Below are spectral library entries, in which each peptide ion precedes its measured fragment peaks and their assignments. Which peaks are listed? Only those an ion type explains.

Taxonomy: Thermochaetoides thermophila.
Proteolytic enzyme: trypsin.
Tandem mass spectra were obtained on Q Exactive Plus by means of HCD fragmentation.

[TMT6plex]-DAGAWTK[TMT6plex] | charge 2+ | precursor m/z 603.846
230.169	100	whole tag
345.196	78	b1
376.274	59	y1
388.237	21	a2
416.233	33	b2
473.254	34	b3
477.322	57	y2
516.297	25	a4
544.292	82	b4
594.841	25	precursor-H2O^2
663.401	48	y3
702.374	21	a5
730.370	56	b5
734.436	19	y4
791.459	55	y5
813.411	8	b6-H2O
831.419	35	b6
862.496	84	y6
Est. probability: 0.99

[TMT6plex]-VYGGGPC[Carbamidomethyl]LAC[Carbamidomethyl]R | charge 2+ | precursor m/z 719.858
112.086	3	imm. R-NH3
133.042	5	imm. C(cam)
158.092	6	y1-NH3
175.118	28	y1
230.169	87	whole tag
232.074	3	internal AC[Carbamidomethyl]
258.089	3	internal PC[Carbamidomethyl]
301.243	45	a1
318.122	17	y2-NH3
329.238	62	b1
335.149	6	y2
371.174	2	internal PC[Carbamidomethyl]L
389.158	7	y3-NH3
406.186	6	y3
464.306	6	a2
492.300	21	b2
519.268	7	y4
549.322	11	b3
606.344	12	b4
663.364	34	b5
710.856	5	precursor-H2O^2
759.324	4	y6-NH3
776.349	8	y6
833.376	7	y7
890.396	10	y8
892.457	8	a7
920.446	31	b7
930.392	3	y9-NH3
947.417	39	y9
1005.535	10	a8
1033.531	20	b8
1093.456	5	y10-NH3
1104.569	18	b9
1110.479	100	y10
Est. probability: 0.99

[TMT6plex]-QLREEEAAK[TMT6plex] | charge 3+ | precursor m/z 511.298
230.170	78	whole tag
314.210	14	b3^2
358.228	26	b1
376.274	100	y1
443.251	36	b5^2
447.312	80	y2
471.311	21	b2
507.774	42	b6^2
518.348	85	y3
543.293	9	b7^2
569.807	20	b8-H2O^2
578.813	14	b8^2
610.385	32	b3-NH3
629.382	10	y4-H2O
647.391	52	y4
739.429	41	b4-NH3
776.431	21	y5
868.471	32	b5-NH3
905.476	20	y6
997.511	15	b6-NH3
1085.582	8	b7
Est. probability: 0.99

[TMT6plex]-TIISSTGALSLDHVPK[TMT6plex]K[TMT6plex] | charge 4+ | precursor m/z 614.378
110.071	19	imm. H
230.170	35	whole tag
376.275	100	y1
415.796	66	y3^2
444.301	13	b2
453.207	6	internal SLDH
461.289	13	y8^3
465.329	20	y4^2
498.984	9	y9^3
533.859	44	y5^2
557.384	23	b3
591.374	33	y6^2
609.875	10	precursor-H2O^4
610.121	9	precursor-NH3^4
644.417	13	b4
647.915	26	y7^2
682.425	6	y8-H2O^2
691.430	55	y8^2
713.440	11	b5-H2O
731.452	11	b5
747.973	24	y9^2
783.492	6	y10^2
812.004	17	y11^2
830.585	36	y3
832.500	8	b6
889.524	21	b7
949.551	7	y14^2
960.553	41	b8
1388.778	6	b12
Est. probability: 0.99